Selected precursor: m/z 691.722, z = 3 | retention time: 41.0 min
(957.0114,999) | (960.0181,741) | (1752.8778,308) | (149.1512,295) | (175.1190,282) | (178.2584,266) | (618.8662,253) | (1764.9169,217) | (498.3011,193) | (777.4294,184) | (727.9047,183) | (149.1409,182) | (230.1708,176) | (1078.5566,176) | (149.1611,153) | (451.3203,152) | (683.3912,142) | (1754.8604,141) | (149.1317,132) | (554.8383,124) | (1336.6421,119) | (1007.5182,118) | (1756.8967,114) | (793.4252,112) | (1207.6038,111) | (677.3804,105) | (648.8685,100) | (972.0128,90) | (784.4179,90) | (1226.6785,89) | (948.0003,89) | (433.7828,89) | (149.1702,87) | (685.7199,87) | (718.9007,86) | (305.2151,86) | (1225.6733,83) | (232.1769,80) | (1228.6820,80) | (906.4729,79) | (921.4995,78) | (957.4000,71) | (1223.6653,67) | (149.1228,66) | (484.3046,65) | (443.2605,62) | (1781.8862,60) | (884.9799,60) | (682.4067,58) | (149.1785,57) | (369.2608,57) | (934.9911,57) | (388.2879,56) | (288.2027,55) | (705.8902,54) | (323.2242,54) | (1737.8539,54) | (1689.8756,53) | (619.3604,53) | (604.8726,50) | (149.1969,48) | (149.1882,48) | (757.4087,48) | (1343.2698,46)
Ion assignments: [(175.1190, "y1+"), (288.2027, "y2+"), (305.2151, "whole tag"), (369.2608, "b1++"), (433.7828, "b2++"), (498.3011, "b3++"), (619.3604, "y5+"), (648.8685, "b6++"), (677.3804, "b7++"), (685.7199, "prec-H2O+++"), (718.9007, "b8-H2O++"), (727.9047, "b8++"), (777.4294, "y7+"), (784.4179, "b9-H2O++"), (793.4252, "b9++"), (906.4729, "y8+"), (1007.5182, "y9+"), (1078.5566, "y10+"), (1207.6038, "y11+"), (1336.6421, "y12+")]
Possible sequences:
  (+304.21)-K(+304.21)EEATEGTMVTLR [confident, 99%]
Modifications: a TMTpro tag on the N-terminus and a TMTpro tag on K1; Molecular formula: C76[13C]14H155N19[15N]4O29S; Monoisotopic mass: 2072.1433 Da; Backbone bonds with an ion: 11 of 12; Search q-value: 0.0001; Protein match: Obscurin (Obscn, A2AAJ9); Residues: 4403-4415; Species: Mus musculus; Measured neutral mass: 2072.144 Da; Residues whose order the peaks leave open: V10-T11

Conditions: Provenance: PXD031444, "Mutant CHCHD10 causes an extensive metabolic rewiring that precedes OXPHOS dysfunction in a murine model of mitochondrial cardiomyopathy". Species of origin: Mus musculus. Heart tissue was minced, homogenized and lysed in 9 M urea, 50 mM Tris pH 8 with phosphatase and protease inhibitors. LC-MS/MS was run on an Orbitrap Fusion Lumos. Sample details: material: heart. Enzymatic digestion was performed using trypsin. Run on Orbitrap Fusion Lumos, fragmented with HCD.